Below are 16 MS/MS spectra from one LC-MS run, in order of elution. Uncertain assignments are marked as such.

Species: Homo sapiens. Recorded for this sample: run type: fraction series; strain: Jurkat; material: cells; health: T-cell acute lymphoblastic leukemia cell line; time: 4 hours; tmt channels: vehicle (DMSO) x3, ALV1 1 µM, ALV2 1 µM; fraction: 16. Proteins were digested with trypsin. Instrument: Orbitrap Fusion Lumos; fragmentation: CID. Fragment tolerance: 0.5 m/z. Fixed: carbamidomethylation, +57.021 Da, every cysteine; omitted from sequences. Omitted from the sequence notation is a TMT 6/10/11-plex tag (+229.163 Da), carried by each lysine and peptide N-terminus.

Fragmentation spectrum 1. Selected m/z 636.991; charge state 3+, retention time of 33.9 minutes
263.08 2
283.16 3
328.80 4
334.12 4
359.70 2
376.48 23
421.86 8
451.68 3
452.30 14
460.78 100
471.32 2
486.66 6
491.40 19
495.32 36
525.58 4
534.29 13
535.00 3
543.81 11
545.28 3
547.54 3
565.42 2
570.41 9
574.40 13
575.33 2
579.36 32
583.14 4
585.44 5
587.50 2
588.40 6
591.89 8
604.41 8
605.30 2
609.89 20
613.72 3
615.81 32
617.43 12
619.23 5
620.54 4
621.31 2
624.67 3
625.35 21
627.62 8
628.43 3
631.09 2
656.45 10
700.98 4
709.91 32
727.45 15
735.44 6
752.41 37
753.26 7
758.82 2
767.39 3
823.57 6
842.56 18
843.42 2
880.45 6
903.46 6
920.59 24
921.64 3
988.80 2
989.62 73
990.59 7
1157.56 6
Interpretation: LQNAADM[Oxidation]PANM[Oxidation]DK
Assignment confidence: confident
Measured neutral mass: 1907.951 Da
Peaks accounted for: 376.48 [y1]; 491.40 [y2]; 752.41 [y4]; 823.57 [y5]; 920.59 [y6]; 460.78 [y6^2]; 534.29 [y7^2]; 591.89 [y8^2]; 471.32 [b2]; 585.44 [b3]; 656.45 [b4]; 727.45 [b5]; 842.56 [b6]; 421.86 [b6^2]; 989.62 [b7]; 495.32 [b7^2]; 543.81 [b8^2]; 579.36 [b9^2]; 709.91 [b11^2]; 767.39 [b12^2]; 735.44 [y4-NH3]; 570.41 [b9-H2O^2]; 753.26 [y4+i]; 843.42 [b6+i]; 921.64 [y6+i]; 990.59 [b7+i]

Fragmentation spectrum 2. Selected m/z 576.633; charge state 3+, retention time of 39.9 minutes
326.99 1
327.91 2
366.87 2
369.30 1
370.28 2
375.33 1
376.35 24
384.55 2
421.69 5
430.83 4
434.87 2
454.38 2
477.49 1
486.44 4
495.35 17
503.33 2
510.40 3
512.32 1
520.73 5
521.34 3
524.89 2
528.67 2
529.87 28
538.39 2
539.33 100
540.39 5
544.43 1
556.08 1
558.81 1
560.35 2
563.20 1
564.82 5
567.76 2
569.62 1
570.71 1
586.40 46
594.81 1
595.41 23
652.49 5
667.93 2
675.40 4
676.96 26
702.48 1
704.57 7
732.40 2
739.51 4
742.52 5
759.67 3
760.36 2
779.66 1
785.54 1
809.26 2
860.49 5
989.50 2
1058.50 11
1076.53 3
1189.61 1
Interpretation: DTGGDGQESLYK
Assignment confidence: confident
Measured neutral mass: 1726.877 Da
Peaks accounted for: 376.35 [y1]; 539.33 [y2]; 652.49 [y3]; 739.51 [y4]; 503.33 [b3]; 560.35 [b4]; 675.40 [b5]; 732.40 [b6]; 366.87 [b6^2]; 860.49 [b7]; 430.83 [b7^2]; 989.50 [b8]; 495.35 [b8^2]; 1076.53 [b9]; 1189.61 [b10]; 595.41 [b10^2]; 676.96 [b11^2]; 521.34 [y2-H2O]; 421.69 [b7-H2O^2]; 1058.50 [b9-H2O]; 529.87 [b9-H2O^2]; 586.40 [b10-H2O^2]; 540.39 [y2+i]

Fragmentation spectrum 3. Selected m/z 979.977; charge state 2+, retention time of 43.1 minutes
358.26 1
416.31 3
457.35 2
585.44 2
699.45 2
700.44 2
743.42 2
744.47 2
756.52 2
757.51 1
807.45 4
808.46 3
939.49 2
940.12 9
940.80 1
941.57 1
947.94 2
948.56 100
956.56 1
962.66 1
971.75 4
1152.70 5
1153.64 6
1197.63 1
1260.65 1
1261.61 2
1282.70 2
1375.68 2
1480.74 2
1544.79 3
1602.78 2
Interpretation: QVQNGPSPDEM[Oxidation]DIQR
Assignment confidence: probable
Measured neutral mass: 1957.939 Da
Peaks accounted for: 416.31 [y3]; 807.45 [y6]; 358.26 [b1]; 457.35 [b2]; 585.44 [b3]; 699.45 [b4]; 1152.70 [b9]; 971.75 [parent-NH3^2]; 808.46 [y6+i]

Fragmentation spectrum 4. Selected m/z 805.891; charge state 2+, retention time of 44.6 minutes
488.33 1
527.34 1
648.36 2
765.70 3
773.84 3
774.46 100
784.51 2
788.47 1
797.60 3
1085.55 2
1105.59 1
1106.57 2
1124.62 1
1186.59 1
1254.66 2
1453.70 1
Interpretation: EEATMANEALM[Oxidation]R
Assignment confidence: possible
Other contenders: EEATM[Oxidation]ANEALMR - unlikely
Measured neutral mass: 1609.767 Da
Peaks accounted for for the first candidate: none

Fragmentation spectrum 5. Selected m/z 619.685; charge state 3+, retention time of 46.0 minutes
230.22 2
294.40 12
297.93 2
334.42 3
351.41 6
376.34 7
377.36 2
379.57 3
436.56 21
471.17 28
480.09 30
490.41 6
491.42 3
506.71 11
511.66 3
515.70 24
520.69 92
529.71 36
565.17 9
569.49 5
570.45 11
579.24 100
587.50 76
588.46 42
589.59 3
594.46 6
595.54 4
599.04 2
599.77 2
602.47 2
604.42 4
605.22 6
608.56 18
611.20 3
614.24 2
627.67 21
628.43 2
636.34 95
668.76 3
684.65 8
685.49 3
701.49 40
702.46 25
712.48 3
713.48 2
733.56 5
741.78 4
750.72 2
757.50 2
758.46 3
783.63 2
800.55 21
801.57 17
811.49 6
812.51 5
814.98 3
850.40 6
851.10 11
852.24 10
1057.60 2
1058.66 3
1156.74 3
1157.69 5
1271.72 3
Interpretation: NIHYNSVVNPNK
Assignment confidence: confident
Measured neutral mass: 1856.033 Da
Peaks accounted for: 376.34 [y1]; 490.41 [y2]; 587.50 [y3]; 294.40 [y3^2]; 701.49 [y4]; 351.41 [y4^2]; 800.55 [y5]; 594.46 [b3]; 297.93 [b3^2]; 436.56 [b5^2]; 480.09 [b6^2]; 1057.60 [b7]; 529.71 [b7^2]; 1156.74 [b8]; 579.24 [b8^2]; 684.65 [b10^2]; 569.49 [y3-H2O]; 471.17 [b6-H2O^2 or b6-NH3^2]; 520.69 [b7-H2O^2 or b7-NH3^2]; 570.45 [y3-NH3 or b8-NH3^2]; 377.36 [y1+i]; 491.42 [y2+i]

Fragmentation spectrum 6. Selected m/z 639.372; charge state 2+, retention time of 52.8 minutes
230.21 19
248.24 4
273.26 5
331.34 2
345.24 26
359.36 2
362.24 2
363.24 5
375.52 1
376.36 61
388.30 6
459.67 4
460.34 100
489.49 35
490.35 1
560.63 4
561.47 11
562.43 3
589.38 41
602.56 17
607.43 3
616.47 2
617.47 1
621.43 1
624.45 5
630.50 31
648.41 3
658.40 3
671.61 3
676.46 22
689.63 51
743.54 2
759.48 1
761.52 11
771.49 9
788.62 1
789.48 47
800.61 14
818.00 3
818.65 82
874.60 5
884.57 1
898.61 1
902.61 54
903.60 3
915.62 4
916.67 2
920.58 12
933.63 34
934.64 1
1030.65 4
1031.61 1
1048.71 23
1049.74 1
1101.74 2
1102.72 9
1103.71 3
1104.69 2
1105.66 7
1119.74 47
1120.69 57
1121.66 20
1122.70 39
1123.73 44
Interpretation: DDESLIK
Assignment confidence: confident
Measured neutral mass: 1276.729 Da
Peaks accounted for: 376.36 [y1]; 489.49 [y2]; 602.56 [y3]; 689.63 [y4]; 818.65 [y5]; 933.63 [y6]; 345.24 [b1]; 460.34 [b2]; 589.38 [b3]; 676.46 [b4]; 789.48 [b5]; 902.61 [b6]; 359.36 [y1-NH3]; 671.61 [y4-H2O]; 800.61 [y5-H2O]; 915.62 [y6-H2O]; 658.40 [b4-H2O]; 771.49 [b5-H2O]; 884.57 [b6-H2O]; 561.47 [a3]; 648.41 [a4]; 761.52 [a5]; 874.60 [a6]; 630.50 [parent-H2O^2]; 490.35 [y2+i]; 903.60 [b6+i]; 934.64 [y6+i]

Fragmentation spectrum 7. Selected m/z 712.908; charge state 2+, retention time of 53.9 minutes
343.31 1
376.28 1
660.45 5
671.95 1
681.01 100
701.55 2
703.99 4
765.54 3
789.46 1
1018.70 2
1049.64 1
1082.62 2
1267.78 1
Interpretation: ITTDEM[Oxidation]IK
Assignment confidence: probable
Measured neutral mass: 1423.801 Da
Peaks accounted for: 376.28 [y1]; 765.54 [y4]; 1082.62 [y7]; 343.31 [b1]; 660.45 [b4]; 789.46 [b5]; 1049.64 [b7]; 703.99 [parent-H2O^2]

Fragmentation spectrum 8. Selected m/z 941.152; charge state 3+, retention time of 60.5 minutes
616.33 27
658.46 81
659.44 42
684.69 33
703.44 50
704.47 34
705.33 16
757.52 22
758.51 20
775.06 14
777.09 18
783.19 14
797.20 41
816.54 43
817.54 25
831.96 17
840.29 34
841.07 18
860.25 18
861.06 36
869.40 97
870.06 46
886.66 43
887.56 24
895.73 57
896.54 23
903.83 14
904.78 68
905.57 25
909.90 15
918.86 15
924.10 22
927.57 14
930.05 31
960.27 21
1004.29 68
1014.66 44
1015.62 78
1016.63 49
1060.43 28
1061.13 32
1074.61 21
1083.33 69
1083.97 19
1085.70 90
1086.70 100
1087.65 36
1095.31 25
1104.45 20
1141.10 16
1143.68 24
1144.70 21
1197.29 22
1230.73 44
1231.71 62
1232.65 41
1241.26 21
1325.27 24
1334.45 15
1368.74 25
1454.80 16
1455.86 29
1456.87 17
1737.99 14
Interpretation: LSLDVEQAPSGQHSQAQLSGQQQR
Assignment confidence: confident
Measured neutral mass: 2820.434 Da
Peaks accounted for: 616.33 [y5]; 703.44 [y6]; 816.54 [y7]; 1015.62 [y9]; 1143.68 [y10]; 1230.73 [y11]; 684.69 [y12^2]; 777.09 [y14^2]; 869.40 [y16^2]; 904.78 [y17^2]; 658.46 [b4]; 757.52 [b5]; 886.66 [b6]; 1014.66 [b7]; 1085.70 [b8]; 1454.80 [b12]; 840.29 [b14^2]; 1060.43 [b18^2]; 927.57 [y8-NH3]; 860.25 [y16-H2O^2]; 659.44 [b4+i]; 817.54 [y7+i]; 887.56 [b6+i]; 1016.63 [y9+i]; 1144.70 [y10+i]

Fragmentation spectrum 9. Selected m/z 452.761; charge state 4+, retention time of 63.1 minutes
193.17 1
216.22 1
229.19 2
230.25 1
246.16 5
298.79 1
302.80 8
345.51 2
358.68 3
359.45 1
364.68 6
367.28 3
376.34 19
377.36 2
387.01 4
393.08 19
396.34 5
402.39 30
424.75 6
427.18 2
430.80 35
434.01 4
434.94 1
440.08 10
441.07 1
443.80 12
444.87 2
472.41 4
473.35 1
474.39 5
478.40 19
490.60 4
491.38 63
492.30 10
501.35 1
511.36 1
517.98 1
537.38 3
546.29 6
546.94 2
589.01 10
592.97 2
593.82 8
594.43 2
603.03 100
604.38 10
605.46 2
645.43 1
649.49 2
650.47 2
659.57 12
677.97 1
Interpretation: HSGLWHSGLIDK
Assignment confidence: confident
Measured neutral mass: 1807.015 Da
Peaks accounted for: 376.34 [y1]; 491.38 [y2]; 246.16 [y2^2]; 604.38 [y3]; 302.80 [y3^2]; 592.97 [y8^2]; 367.28 [b1]; 546.29 [b8^2]; 603.03 [b9^2]; 402.39 [b9^3]; 659.57 [b10^2]; 440.08 [b10^3]; 478.40 [b11^3]; 377.36 [y1+i]; 492.30 [y2+i]; 605.46 [y3+i]

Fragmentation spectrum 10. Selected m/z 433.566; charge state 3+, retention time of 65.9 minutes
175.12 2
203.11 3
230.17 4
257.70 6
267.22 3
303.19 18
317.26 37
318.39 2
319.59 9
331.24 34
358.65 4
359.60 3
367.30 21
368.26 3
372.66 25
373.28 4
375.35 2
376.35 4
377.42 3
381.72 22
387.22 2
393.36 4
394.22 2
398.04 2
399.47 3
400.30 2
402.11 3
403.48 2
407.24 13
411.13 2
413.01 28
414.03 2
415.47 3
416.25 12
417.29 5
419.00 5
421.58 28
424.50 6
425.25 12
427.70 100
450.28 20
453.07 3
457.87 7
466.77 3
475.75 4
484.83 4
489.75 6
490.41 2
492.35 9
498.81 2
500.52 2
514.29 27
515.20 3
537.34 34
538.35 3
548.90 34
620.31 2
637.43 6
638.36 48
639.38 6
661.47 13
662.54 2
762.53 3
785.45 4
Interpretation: HFFTSFGAR
Assignment confidence: confident
Measured neutral mass: 1297.676 Da
Peaks accounted for: 175.12 [y1]; 303.19 [y3]; 450.28 [y4]; 537.34 [y5]; 638.36 [y6]; 319.59 [y6^2]; 785.45 [y7]; 393.36 [y7^2]; 466.77 [y8^2]; 367.30 [b1]; 514.29 [b2]; 661.47 [b3]; 331.24 [b3^2]; 762.53 [b4]; 381.72 [b4^2]; 425.25 [b5^2]; 498.81 [b6^2]; 372.66 [b4-H2O^2]; 416.25 [b5-H2O^2]; 427.70 [parent-H2O^3]; 368.26 [b1+i]; 515.20 [b2+i]; 538.35 [y5+i]; 639.38 [y6+i]; 662.54 [b3+i]

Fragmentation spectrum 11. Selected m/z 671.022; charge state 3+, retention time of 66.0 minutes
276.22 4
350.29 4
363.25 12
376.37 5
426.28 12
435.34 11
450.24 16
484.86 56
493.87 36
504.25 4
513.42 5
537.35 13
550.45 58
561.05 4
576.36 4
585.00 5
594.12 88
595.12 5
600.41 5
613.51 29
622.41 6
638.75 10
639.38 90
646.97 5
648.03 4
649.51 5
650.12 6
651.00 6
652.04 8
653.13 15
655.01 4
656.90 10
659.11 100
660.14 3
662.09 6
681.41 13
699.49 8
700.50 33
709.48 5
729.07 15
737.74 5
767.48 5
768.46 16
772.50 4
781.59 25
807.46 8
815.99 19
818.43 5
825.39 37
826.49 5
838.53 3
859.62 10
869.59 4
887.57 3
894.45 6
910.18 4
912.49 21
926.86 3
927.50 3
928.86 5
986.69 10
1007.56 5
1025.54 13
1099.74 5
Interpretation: SSPVVSTVLSGSSGSSSTR
Assignment confidence: confident
Measured neutral mass: 2010.044 Da
Peaks accounted for: 276.22 [y2]; 363.25 [y3]; 450.24 [y4]; 537.35 [y5]; 681.41 [y7]; 825.39 [y9]; 912.49 [y10]; 1025.54 [y11]; 513.42 [y11^2]; 600.41 [b4]; 699.49 [b5]; 887.57 [b7]; 986.69 [b8]; 493.87 [b8^2]; 1099.74 [b9]; 550.45 [b9^2]; 594.12 [b10^2]; 622.41 [b11^2]; 709.48 [b13^2]; 781.59 [b15^2]; 576.36 [y6-H2O]; 894.45 [y10-H2O]; 1007.56 [y11-H2O]; 869.59 [b7-H2O]; 700.50 [b13-H2O^2]; 729.07 [b14-H2O^2]; 772.50 [b15-H2O^2]; 815.99 [b16-H2O^2]; 376.37 [a2]; 613.51 [y13^2 or b11-H2O^2]; 656.90 [y14^2 or b12-H2O^2]; 768.46 [y8 or b6-H2O]; 859.62 [b17-H2O^2 or a7]; 826.49 [y9+i]

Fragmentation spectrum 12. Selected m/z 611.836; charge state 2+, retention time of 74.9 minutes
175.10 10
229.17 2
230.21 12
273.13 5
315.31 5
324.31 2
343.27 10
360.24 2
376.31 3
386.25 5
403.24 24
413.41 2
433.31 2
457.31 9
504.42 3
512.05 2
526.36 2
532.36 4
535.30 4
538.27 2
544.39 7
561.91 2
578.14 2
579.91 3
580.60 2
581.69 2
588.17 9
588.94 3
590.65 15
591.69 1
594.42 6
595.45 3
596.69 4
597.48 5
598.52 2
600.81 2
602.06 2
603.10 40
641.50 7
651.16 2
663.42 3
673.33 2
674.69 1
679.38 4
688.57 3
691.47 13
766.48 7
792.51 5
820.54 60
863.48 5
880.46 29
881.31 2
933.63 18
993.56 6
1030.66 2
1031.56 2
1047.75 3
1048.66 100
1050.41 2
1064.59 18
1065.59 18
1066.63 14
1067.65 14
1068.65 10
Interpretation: INSFELDR
Assignment confidence: confident
Measured neutral mass: 1221.657 Da
Peaks accounted for: 175.10 [y1]; 403.24 [y3]; 532.36 [y4]; 679.38 [y5]; 766.48 [y6]; 880.46 [y7]; 343.27 [b1]; 457.31 [b2]; 544.39 [b3]; 691.47 [b4]; 820.54 [b5]; 933.63 [b6]; 1048.66 [b7]; 273.13 [y2-NH3]; 386.25 [y3-NH3]; 863.48 [y7-NH3]; 526.36 [b3-H2O]; 1030.66 [b7-H2O]; 315.31 [a1]; 663.42 [a4]; 792.51 [a5]; 603.10 [parent-H2O^2]; 881.31 [y7+i]

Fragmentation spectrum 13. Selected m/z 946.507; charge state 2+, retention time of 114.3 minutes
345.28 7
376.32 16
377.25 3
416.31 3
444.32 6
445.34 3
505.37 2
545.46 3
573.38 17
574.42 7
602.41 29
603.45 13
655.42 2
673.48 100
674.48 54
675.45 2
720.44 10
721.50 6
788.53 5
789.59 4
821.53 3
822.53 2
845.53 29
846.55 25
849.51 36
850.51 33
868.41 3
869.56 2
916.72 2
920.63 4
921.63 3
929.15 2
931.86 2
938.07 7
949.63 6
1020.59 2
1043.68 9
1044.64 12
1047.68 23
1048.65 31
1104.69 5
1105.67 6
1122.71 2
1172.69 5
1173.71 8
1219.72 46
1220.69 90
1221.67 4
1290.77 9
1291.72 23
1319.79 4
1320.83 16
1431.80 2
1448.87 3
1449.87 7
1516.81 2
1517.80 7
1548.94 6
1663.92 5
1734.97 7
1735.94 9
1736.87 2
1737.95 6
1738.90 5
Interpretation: DVEFEVVGDAPEK
Assignment confidence: confident
Measured neutral mass: 1890.999 Da
Peaks accounted for: 376.32 [y1]; 505.37 [y2]; 602.41 [y3]; 673.48 [y4]; 788.53 [y5]; 845.53 [y6]; 1043.68 [y8]; 1172.69 [y9]; 1319.79 [y10]; 1448.87 [y11]; 345.28 [b1]; 444.32 [b2]; 573.38 [b3]; 720.44 [b4]; 849.51 [b5]; 1047.68 [b7]; 1104.69 [b8]; 1219.72 [b9]; 1290.77 [b10]; 1516.81 [b12]; 655.42 [y4-H2O]; 1431.80 [y11-NH3]; 416.31 [a2]; 545.46 [a3]; 821.53 [a5]; 920.63 [a6]; 377.25 [y1+i]; 574.42 [b3+i]; 603.45 [y3+i]; 674.48 [y4+i]; 721.50 [b4+i]

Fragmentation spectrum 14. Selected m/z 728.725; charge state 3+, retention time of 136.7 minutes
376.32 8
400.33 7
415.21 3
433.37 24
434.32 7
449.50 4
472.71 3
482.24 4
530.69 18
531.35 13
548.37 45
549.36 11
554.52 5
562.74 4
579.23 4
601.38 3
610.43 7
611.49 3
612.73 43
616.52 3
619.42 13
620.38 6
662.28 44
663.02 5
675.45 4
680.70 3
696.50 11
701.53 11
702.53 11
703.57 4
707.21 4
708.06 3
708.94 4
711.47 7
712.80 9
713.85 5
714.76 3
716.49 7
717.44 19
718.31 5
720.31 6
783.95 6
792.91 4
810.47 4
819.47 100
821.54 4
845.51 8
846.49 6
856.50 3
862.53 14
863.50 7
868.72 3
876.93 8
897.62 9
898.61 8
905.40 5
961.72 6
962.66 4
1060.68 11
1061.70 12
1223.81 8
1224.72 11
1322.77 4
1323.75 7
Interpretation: GLPLTGEYYVENADGK
Assignment confidence: confident
Measured neutral mass: 2183.153 Da
Peaks accounted for: 376.32 [y1]; 433.37 [y2]; 548.37 [y3]; 619.42 [y4]; 862.53 [y6]; 961.72 [y7]; 708.94 [y10^2]; 400.33 [b2]; 610.43 [b4]; 711.47 [b5]; 897.62 [b7]; 1060.68 [b8]; 530.69 [b8^2]; 1223.81 [b9]; 612.73 [b9^2]; 1322.77 [b10]; 662.28 [b10^2]; 601.38 [y4-H2O]; 716.49 [y5-NH3]; 845.51 [y6-NH3]; 717.44 [b11-H2O^2]; 434.32 [y2+i]; 549.36 [y3+i]; 611.49 [b4+i]; 620.38 [y4+i]; 846.49 [y6-NH3+i]; 863.50 [y6+i]; 962.66 [y7+i]

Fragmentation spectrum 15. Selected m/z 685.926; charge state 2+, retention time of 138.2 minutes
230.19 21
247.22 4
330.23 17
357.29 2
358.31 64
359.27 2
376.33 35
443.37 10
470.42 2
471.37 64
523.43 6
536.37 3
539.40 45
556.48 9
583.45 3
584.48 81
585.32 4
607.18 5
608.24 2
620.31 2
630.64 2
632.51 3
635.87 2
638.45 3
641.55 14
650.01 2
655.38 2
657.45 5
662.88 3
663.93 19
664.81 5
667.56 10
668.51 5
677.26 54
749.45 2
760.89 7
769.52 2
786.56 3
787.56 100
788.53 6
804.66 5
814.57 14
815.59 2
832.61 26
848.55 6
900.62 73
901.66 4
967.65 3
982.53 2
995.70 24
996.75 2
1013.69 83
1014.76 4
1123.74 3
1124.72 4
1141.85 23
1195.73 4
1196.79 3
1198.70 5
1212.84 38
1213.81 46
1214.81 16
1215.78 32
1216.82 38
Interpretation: QLLTFYK
Assignment confidence: probable
Measured neutral mass: 1369.837 Da
Peaks accounted for: 376.33 [y1]; 539.40 [y2]; 787.56 [y4]; 900.62 [y5]; 1013.69 [y6]; 358.31 [b1]; 471.37 [b2]; 584.48 [b3]; 832.61 [b5]; 995.70 [b6]; 769.52 [y4-H2O]; 667.56 [b4-H2O]; 814.57 [b5-H2O]; 330.23 [a1]; 443.37 [a2]; 556.48 [a3]; 804.66 [a5]; 967.65 [a6]; 677.26 [parent-H2O^2]; 585.32 [b3+i]; 788.53 [y4+i]; 901.66 [y5+i]; 1014.76 [y6+i]

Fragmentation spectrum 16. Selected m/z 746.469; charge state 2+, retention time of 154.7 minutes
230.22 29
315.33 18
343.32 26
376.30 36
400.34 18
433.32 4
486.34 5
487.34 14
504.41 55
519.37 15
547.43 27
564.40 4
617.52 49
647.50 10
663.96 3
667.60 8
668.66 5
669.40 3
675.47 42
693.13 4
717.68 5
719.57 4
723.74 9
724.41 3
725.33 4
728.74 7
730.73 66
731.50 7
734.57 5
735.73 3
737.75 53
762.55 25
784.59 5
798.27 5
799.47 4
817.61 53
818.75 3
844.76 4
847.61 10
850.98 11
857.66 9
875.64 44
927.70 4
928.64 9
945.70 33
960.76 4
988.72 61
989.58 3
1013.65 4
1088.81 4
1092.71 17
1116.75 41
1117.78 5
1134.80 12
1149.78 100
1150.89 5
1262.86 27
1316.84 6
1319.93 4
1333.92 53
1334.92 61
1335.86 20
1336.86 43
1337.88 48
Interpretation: IGFQSLIQK
Assignment confidence: confident
Measured neutral mass: 1490.923 Da
Peaks accounted for: 376.30 [y1]; 504.41 [y2]; 617.52 [y3]; 730.73 [y4]; 817.61 [y5]; 945.70 [y6]; 1092.71 [y7]; 1149.78 [y8]; 343.32 [b1]; 400.34 [b2]; 547.43 [b3]; 675.47 [b4]; 762.55 [b5]; 875.64 [b6]; 988.72 [b7]; 1116.75 [b8]; 486.34 [y2-H2O]; 487.34 [y2-NH3]; 927.70 [y6-H2O]; 928.64 [y6-NH3]; 857.66 [b6-H2O]; 315.33 [a1]; 519.37 [a3]; 647.50 [a4]; 734.57 [a5]; 847.61 [a6]; 960.76 [a7]; 1088.81 [a8]; 737.75 [parent-H2O^2]; 818.75 [y5+i]; 989.58 [b7+i]; 1117.78 [b8+i]; 1150.89 [y8+i]